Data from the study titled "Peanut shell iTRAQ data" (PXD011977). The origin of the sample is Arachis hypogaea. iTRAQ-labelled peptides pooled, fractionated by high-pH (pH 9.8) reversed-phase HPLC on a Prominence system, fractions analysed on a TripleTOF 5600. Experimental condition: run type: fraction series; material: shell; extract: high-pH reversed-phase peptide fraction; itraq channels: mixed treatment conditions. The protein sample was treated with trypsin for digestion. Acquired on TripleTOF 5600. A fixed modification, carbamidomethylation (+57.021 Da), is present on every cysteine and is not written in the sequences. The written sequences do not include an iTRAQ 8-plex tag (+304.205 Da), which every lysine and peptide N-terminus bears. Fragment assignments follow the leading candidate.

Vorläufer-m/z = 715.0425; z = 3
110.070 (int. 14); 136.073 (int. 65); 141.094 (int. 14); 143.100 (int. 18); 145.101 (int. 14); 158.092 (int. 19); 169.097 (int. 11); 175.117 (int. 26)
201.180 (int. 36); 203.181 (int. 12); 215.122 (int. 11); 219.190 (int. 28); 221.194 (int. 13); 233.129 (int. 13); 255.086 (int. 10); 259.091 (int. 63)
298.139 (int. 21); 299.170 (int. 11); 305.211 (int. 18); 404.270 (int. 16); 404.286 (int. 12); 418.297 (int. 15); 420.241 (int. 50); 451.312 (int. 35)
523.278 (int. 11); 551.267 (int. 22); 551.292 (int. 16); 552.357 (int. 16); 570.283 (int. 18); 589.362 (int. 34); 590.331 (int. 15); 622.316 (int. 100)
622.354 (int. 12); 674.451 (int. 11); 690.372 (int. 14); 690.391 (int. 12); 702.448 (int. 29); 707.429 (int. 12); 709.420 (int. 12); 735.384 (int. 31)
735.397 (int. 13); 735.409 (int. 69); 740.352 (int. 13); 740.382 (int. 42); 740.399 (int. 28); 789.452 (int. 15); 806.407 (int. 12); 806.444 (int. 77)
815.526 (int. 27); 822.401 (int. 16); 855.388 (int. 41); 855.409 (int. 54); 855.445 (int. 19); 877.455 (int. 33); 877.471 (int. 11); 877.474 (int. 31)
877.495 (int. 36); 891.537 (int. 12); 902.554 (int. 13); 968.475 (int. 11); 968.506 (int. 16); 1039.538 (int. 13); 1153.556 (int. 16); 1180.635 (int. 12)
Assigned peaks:
| m/z | ion |
|---|---|
| 136.073 | imm(Y) |
| 158.092 | y1-17 |
| 175.117 | y1 |
| 299.170 | internal-AIN |
| 305.211 | cleaved tag |
| 420.241 | b1 |
| 523.278 | a2 |
| 622.316 | b3 |
| 735.397 | b4 |
| 740.382 | y6 |
| 806.444 | b5 |
| 855.409 | y7 |
| 877.474 | b6 |
| 968.475 | y8 |
| 1039.538 | y9 |
| 1153.556 | y10 |
Call: DMALAAINALN[Deamidated]GIYTMR
Reliability: almost certain
Elemental formula: C86[13C]7H155N24[15N]O28S2 | Intensity explained: 36% | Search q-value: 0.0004 | Measured neutral mass: 2142.106 Da | Order taken from the database: M2-A3, G12-M16